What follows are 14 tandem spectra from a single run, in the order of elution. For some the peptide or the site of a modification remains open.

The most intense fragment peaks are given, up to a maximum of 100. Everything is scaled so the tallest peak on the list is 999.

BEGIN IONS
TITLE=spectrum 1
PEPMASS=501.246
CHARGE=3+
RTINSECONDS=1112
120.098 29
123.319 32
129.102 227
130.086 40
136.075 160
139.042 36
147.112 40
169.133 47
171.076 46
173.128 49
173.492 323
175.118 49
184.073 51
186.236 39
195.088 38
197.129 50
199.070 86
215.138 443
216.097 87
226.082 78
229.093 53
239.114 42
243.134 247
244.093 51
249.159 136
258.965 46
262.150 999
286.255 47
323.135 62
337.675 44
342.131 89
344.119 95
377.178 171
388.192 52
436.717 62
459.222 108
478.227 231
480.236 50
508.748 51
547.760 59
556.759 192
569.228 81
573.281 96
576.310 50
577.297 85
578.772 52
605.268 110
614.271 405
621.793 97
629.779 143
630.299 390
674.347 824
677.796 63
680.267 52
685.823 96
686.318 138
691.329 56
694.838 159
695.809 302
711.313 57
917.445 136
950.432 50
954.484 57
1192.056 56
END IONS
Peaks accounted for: none made
Peptide: no confident match

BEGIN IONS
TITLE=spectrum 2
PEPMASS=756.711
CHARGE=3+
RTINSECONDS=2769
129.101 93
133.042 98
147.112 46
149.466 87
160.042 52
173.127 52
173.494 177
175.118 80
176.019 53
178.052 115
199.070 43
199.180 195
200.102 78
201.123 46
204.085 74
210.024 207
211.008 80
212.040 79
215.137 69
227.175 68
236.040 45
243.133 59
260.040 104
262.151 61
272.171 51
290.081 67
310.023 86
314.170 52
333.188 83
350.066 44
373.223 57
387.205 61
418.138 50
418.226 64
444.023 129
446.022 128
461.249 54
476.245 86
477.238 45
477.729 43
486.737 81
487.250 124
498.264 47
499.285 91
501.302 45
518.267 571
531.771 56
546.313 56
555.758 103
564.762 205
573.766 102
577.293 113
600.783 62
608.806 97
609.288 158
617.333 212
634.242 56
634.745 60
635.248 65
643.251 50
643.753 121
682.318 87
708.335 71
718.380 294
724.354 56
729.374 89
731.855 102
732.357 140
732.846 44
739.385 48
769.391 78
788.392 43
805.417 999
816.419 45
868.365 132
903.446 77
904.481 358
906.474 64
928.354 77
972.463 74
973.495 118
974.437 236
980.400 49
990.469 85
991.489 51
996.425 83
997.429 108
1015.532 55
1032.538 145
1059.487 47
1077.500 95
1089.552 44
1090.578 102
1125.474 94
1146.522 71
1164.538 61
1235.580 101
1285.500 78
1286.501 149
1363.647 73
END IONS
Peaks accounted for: none made
Peptide: no confident match
A peptide near this m/z would explain some peaks: KGALETESSSSSAQVSTVGQASR/3 at m/z 756.37, with 175.12 -> y_1, 262.15 -> y_2, 333.19 -> y_3, 461.25 -> y_4, 499.29 -> b_5, 518.27 -> y_5, 617.33 -> y_6, 718.38 -> y_7, 729.37 -> b_7, 805.42 -> y_8, 903.45 -> b_9, 904.48 -> y_9, 990.47 -> b_10, 1032.54 -> y_10, 1077.50 -> b_11, 1164.54 -> b_12, 1235.58 -> b_13

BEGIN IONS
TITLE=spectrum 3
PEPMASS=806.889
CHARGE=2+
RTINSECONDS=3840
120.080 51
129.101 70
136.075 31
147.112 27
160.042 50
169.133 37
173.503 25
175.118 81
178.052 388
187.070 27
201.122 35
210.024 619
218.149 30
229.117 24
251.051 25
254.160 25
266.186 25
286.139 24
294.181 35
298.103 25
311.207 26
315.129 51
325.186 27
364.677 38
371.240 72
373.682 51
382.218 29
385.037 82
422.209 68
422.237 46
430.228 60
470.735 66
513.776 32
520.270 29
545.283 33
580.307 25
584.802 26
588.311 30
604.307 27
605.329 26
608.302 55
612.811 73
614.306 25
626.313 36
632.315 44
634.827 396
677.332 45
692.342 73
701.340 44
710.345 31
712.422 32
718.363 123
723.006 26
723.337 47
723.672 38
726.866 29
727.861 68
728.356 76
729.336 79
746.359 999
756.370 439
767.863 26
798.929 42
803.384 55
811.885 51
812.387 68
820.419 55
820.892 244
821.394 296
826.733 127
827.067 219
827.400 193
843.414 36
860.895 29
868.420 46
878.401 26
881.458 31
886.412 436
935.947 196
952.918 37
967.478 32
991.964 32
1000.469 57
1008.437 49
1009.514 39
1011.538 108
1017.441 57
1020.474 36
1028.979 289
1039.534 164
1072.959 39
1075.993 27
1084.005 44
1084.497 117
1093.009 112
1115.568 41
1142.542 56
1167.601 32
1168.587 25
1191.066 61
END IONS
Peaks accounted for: none made
Peptide: no confident match
A peptide near this m/z would explain some peaks: RPQYSNPPVQGEVMEGADNQGAGEQGRPVR/4 at m/z 806.64, with 175.12 -> y_1, 254.16 -> b_2, 371.24 -> y_3, 382.22 -> b_3, 545.28 -> b_4, 632.32 -> b_5, 712.42 -> y_6, 746.36 -> b_6, 843.41 -> b_7, 1039.53 -> b_9

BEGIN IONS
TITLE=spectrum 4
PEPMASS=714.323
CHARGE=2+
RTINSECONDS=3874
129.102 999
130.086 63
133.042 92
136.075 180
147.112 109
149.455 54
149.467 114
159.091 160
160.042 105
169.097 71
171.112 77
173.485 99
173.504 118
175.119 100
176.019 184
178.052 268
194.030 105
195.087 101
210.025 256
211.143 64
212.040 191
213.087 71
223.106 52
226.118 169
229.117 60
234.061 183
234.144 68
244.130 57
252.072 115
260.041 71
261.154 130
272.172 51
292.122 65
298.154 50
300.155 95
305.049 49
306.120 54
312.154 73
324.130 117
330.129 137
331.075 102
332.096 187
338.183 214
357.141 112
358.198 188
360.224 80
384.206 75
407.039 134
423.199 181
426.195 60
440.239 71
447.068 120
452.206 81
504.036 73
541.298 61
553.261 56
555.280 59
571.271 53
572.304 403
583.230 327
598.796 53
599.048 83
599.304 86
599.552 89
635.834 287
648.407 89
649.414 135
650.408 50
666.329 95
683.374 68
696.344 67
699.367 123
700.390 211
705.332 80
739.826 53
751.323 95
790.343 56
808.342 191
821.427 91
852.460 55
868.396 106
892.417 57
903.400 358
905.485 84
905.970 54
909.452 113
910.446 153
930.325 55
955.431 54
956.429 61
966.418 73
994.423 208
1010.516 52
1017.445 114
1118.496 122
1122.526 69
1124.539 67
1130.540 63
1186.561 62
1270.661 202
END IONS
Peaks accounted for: none made
Peptide: no confident match

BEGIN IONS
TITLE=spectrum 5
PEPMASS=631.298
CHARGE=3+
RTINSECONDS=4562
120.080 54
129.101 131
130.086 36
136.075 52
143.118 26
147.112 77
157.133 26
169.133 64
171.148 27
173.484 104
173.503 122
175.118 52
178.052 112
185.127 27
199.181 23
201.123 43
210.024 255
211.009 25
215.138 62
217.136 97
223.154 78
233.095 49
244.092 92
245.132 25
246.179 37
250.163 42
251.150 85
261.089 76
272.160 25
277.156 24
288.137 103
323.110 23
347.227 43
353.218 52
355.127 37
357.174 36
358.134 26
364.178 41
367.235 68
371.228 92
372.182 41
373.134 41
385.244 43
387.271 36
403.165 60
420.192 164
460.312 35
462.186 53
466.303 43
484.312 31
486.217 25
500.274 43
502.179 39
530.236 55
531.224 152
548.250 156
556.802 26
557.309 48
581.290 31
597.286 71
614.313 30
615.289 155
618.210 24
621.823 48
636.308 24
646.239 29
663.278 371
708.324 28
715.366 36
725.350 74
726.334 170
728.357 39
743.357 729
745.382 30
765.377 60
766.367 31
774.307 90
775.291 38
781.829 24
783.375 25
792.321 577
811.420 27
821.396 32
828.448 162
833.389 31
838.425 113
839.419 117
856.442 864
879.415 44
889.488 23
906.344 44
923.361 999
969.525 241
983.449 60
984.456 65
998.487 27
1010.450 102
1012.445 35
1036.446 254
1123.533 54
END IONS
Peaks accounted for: none made
Peptide: no confident match

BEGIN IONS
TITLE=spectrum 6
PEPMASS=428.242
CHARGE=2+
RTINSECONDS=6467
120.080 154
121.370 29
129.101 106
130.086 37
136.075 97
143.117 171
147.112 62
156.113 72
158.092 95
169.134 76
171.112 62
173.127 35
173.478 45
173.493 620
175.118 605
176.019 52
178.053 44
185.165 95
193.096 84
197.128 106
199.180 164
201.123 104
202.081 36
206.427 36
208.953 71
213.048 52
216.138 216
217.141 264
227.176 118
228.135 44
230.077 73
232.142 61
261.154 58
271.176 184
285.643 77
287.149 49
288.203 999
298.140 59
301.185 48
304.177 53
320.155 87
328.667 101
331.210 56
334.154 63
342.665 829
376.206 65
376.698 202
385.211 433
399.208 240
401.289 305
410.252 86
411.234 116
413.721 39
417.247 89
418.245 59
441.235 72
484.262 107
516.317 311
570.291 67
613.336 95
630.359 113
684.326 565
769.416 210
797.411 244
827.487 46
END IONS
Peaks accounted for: none made
Peptide: none found

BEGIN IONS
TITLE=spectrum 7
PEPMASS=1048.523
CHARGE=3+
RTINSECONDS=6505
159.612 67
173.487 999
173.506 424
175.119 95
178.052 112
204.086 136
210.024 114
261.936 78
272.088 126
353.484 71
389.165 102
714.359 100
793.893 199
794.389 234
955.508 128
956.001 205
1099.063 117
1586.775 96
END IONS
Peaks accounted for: none made
Peptide: not identified

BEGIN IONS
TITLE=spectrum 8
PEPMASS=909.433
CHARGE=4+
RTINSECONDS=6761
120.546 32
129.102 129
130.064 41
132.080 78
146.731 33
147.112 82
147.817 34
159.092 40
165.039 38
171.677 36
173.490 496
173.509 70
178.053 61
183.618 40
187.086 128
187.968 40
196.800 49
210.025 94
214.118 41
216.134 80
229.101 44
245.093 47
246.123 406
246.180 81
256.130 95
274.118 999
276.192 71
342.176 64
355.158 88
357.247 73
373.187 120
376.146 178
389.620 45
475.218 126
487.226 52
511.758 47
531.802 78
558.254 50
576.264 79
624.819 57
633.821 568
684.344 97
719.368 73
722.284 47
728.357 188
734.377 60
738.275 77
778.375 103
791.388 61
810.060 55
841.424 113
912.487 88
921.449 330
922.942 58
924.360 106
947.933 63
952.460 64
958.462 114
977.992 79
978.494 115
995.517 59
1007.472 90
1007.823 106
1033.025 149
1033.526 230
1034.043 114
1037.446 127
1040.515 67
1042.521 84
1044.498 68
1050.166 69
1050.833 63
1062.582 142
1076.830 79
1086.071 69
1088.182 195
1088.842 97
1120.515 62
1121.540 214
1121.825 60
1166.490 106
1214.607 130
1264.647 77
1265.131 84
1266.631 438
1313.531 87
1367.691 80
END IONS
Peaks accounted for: none made
Peptide: none found

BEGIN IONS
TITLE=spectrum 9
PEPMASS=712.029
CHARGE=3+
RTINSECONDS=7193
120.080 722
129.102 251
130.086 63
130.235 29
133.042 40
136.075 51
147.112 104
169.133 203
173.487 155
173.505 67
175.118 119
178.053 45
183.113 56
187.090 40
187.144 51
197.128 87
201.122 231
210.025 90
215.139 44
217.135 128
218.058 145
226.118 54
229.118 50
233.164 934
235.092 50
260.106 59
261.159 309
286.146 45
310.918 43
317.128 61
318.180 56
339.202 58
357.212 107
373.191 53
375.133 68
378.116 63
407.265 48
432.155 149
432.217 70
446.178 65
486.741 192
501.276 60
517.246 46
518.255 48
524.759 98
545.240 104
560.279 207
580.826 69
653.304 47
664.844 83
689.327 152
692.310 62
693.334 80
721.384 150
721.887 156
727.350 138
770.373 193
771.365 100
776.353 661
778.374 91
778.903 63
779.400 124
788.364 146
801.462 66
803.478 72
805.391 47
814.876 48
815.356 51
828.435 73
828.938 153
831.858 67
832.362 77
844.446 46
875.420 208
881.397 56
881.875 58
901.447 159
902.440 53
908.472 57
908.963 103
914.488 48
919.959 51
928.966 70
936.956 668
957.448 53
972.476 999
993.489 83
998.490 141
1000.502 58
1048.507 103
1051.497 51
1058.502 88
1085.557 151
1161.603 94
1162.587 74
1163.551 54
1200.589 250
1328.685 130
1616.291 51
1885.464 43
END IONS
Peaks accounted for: none made
Peptide: none found

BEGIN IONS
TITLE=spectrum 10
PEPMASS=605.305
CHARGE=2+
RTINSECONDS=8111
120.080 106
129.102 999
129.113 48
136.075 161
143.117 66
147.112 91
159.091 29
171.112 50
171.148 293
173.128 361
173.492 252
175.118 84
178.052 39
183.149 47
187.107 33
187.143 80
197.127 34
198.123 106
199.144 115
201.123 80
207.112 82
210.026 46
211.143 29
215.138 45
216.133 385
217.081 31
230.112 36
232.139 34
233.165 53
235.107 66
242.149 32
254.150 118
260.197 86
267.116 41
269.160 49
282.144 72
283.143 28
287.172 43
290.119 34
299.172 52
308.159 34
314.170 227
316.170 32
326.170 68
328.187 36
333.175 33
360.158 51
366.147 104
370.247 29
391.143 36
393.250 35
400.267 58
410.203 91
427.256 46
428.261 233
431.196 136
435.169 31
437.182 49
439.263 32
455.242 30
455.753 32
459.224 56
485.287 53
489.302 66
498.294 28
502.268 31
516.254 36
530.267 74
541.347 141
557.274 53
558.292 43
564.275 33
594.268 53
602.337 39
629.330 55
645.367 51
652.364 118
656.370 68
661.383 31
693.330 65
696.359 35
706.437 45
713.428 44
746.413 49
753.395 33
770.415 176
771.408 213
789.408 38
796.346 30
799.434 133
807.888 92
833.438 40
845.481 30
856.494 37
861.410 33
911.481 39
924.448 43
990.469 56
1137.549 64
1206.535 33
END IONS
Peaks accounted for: none made
Peptide: no confident match

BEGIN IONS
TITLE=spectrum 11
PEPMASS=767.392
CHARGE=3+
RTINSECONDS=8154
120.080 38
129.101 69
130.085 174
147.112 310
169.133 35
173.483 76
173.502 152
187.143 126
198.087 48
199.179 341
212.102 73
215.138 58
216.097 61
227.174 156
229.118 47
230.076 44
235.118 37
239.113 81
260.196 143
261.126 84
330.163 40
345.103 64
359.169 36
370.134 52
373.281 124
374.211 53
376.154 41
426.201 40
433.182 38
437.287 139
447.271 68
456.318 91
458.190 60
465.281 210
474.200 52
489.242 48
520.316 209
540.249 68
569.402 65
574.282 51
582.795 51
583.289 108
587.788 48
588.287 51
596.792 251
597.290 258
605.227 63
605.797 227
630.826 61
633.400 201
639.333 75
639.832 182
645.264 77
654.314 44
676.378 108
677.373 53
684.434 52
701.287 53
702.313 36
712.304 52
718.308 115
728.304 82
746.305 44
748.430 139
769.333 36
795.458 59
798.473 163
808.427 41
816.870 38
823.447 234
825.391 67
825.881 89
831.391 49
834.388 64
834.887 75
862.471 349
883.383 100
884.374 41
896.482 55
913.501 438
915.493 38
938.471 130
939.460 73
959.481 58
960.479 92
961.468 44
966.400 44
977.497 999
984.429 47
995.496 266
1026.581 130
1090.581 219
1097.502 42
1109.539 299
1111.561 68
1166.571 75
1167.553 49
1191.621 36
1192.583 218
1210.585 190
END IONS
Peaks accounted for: none made
Peptide: not identified

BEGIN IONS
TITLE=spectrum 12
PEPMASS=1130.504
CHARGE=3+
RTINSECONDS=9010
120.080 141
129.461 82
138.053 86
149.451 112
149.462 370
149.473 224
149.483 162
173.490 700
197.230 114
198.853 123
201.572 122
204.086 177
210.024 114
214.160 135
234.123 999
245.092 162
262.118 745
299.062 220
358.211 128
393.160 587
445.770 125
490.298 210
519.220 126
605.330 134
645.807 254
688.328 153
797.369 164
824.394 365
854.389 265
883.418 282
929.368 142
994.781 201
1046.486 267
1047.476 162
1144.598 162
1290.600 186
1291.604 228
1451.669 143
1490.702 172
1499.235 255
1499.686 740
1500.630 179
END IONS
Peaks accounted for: 490.30 -> y_4, 605.33 -> y_5, 883.42 -> y_7, 1046.49 -> y_8, 1290.60 -> y_10, 645.81 -> y_10++, 262.12 -> b_2, 393.16 -> b_3, 245.09 -> b_2-NH3, 234.12 -> a_2, 120.08 -> imm(F), 1291.60 -> y_10 isotope
Peptide: NFMPPSYIEHPLDSNENNPFYYDDTTLR
Match confidence: 90%
Elemental formula: C152H213N37O50S
Bonds covered: 7 of 27

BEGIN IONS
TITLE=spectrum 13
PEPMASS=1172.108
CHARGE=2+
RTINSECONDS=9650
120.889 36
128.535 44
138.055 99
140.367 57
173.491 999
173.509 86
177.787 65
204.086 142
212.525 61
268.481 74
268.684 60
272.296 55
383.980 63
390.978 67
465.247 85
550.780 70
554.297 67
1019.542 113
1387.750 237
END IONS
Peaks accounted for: none made
Peptide: not identified

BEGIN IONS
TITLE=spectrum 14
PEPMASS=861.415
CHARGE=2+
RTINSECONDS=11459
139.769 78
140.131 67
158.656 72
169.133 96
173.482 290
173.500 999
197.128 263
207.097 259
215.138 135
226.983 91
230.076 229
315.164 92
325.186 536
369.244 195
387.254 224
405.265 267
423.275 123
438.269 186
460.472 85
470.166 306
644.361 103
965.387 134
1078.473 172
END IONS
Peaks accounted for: none made
Peptide: not identified

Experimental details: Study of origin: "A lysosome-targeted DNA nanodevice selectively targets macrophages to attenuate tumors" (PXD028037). In terms of species, the sample is from Mus musculus. The protease here was trypsin. Acquisition: HCD on Orbitrap Fusion Lumos.